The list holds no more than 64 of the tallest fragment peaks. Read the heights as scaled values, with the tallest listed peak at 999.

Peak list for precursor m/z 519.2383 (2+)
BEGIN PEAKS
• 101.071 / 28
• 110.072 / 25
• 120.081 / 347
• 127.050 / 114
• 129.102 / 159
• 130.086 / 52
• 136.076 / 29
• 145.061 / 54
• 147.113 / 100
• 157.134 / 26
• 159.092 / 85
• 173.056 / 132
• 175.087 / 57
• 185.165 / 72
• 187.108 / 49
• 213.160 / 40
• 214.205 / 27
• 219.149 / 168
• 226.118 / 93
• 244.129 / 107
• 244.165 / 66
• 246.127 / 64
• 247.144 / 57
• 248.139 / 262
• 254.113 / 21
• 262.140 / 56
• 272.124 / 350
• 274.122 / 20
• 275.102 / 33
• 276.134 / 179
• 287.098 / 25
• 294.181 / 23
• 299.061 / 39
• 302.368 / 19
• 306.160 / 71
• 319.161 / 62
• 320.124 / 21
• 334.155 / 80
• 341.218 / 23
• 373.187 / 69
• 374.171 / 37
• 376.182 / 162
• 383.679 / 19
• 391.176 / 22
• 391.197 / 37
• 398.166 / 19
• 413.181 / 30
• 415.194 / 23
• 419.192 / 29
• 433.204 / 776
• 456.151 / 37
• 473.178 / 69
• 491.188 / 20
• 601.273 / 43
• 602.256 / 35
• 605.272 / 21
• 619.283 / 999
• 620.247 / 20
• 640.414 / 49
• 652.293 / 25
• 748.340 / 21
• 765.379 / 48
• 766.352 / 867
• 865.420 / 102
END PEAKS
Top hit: GDVFWGGGDK
Confidence: 99%
Close rivals: -
Mods: none | Elemental formula: C47H64N12O15 | Theoretical neutral mass: 1036.4614 Da | Precursor error: +0.6 ppm | Explained intensity: 75% | Backbone bonds with an ion: 8 of 9 | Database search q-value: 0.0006 | Order taken from the database: G1-D2
Marked peaks: imm. F = 120.081; y1-18 = 129.102; y1-17 = 130.086; a2 = 145.061; y1 = 147.113; imm. W = 159.092; b2 = 173.056; VF-28 internal = 219.149; a3 = 244.129; VF internal = 247.144; b3-18 = 254.113; y2 = 262.140; b3 = 272.124; GGGD internal = 287.098; FW-28 internal = 306.160; y3 = 319.161; FW internal = 334.155; y4 = 376.182; y7^2 = 383.679; FWG internal = 391.176; a4 = 391.197; y5-18 = 415.194; b4 = 419.192; y5 = 433.204; y6-18 = 601.273; y6-17 = 602.256; b5 = 605.272; y6 = 619.283; y7-18 = 748.340; y7 = 766.352; y8 = 865.420

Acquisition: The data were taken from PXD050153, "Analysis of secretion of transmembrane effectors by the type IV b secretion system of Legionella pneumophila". Species sampled: Legionella pneumophila. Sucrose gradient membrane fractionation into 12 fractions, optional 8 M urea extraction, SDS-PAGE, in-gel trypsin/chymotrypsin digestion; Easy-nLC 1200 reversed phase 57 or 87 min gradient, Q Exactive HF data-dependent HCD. The peptides come from proteins digested with trypsin. The spectra were recorded with HCD fragmentation.